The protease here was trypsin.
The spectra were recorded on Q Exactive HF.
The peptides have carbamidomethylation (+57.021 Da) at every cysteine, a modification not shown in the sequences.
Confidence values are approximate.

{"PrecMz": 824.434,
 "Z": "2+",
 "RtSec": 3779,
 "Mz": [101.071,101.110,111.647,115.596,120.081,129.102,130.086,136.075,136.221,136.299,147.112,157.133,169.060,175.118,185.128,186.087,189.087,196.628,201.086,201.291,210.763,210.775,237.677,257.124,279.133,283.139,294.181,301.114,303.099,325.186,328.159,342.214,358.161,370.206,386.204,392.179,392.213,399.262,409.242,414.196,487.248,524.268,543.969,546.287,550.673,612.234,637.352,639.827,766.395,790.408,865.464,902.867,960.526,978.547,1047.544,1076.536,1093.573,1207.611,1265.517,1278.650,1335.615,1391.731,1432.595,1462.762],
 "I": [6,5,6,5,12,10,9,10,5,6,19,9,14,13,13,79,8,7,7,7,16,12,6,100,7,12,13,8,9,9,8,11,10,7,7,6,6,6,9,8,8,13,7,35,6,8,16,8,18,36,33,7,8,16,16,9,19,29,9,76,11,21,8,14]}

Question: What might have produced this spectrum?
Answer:
1) GQAIANDIVELDYVK, 99%

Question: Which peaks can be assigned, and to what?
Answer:
147.112 → y1
409.242 → y3
524.268 → y4
637.352 → y5
766.395 → y6
865.464 → y7
978.547 → y8
1093.573 → y9
1207.611 → y10
1278.650 → y11
639.827 → y11^2
1391.731 → y12
1462.762 → y13
186.087 → b2
257.124 → b3
370.206 → b4
129.102 → y1-H2O
130.086 → y1-NH3
392.213 → y3-NH3
960.526 → y8-H2O
1076.536 → y9-NH3
169.060 → b2-NH3
342.214 → a4
157.133 → internal AI-CO
185.128 → internal AI
301.114 → internal AND
358.161 → internal ELD
392.179 → internal LDY
414.196 → internal IAND
101.071 → imm(Q)
136.075 → imm(Y)

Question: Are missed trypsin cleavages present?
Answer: No site was missed.

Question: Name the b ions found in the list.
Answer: b2, b3 and b4.